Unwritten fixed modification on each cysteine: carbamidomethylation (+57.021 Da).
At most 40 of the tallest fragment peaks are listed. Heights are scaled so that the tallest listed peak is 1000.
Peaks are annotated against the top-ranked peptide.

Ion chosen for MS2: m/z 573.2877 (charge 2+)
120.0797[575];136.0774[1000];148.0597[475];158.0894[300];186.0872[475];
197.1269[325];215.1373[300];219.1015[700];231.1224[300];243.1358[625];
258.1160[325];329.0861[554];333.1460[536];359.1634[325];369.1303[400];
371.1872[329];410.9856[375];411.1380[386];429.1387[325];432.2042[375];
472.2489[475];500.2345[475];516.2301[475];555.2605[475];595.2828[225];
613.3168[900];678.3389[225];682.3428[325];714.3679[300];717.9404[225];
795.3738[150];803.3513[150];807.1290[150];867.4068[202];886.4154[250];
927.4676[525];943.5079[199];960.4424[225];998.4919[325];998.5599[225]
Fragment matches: y1 (148.0597) | y2 (219.1015) | y3 (333.1460) | y4 (432.2042) | b2 (243.1358) | b4 (371.1872) | b5 (500.2345) | b6 (613.3168) | b7 (714.3679) | b9 (927.4676) | y5-NH3 (516.2301) | y9-NH3 (886.4154) | a2 (215.1373) | internal NA (186.0872)
Proposed peptide: LEAGEITVNAE
Match confidence: almost certain
Chemical formula: C48H80N12O20; Calculated monoisotopic mass: 1144.5612 Da; Explained intensity: 43%; Bond coverage: 8 of 10; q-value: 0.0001; Stretches of unproven order: L1-E2, A3-G4

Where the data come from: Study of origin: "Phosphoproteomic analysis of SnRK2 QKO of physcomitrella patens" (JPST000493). Conditions of this sample: organism: Physcomitrella patens. Peptides were produced with trypsin as the protease. The spectra were recorded on TripleTOF 5600.